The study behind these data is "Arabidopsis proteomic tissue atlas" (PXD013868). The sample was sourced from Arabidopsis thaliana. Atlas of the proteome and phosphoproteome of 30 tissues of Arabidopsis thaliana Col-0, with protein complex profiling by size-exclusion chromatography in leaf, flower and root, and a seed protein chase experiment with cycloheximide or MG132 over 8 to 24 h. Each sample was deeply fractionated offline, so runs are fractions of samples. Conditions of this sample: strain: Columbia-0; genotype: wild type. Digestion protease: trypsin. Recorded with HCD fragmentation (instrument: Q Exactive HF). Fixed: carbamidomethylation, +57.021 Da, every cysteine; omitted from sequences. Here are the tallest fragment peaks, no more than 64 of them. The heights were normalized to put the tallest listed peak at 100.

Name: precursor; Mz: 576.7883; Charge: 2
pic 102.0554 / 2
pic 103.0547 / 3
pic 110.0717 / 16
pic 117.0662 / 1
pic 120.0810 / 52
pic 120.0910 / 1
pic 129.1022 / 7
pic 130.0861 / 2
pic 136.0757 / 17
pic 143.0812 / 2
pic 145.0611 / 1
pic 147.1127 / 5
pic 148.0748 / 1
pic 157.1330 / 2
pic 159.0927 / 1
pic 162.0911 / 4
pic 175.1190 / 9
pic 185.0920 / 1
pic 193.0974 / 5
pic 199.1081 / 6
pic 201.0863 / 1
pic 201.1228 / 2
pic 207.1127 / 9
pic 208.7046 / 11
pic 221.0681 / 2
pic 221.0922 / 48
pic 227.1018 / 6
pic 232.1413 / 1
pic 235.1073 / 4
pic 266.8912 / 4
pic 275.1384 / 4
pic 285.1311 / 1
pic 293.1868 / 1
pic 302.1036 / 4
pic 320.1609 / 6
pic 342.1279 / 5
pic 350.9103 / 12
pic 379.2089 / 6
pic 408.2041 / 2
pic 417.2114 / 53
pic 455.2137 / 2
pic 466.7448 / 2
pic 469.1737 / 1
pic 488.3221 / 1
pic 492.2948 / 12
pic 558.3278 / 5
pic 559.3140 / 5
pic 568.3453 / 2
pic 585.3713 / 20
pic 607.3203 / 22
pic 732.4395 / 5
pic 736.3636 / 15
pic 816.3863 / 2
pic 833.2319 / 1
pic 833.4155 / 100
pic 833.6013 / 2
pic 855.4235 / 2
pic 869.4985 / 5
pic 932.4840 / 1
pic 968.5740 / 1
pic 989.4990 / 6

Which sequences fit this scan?
YGVPEDLFGR
Assignment confidence: 99%
Close rivals: none found

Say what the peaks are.
102.0554 -> Imm-E, 120.0810 -> Imm-F, 136.0757 -> Imm-Y, 175.1190 -> y1, 193.0974 -> a2, 199.1081 -> internal PE-CO, 221.0922 -> b2, 227.1018 -> internal PE, 232.1413 -> y2, 320.1609 -> b3, 342.1279 -> internal PED, 379.2089 -> y3, 408.2041 -> y7-H2O 2+, 417.2114 -> b4, 455.2137 -> internal PEDL, 466.7448 -> y8 2+, 492.2948 -> y4, 607.3203 -> y5, 736.3636 -> y6, 816.3863 -> y7-NH3, 833.4155 -> y7, 932.4840 -> y8, 989.4990 -> y9
Looks chimeric with: FSGDNASEDHCLVHFPSLIR (4+), giving 235.1073 -> b2, 488.3221 -> y4, 585.3713 -> y5, 732.4395 -> y6, 869.4985 -> y7, 968.5740 -> y8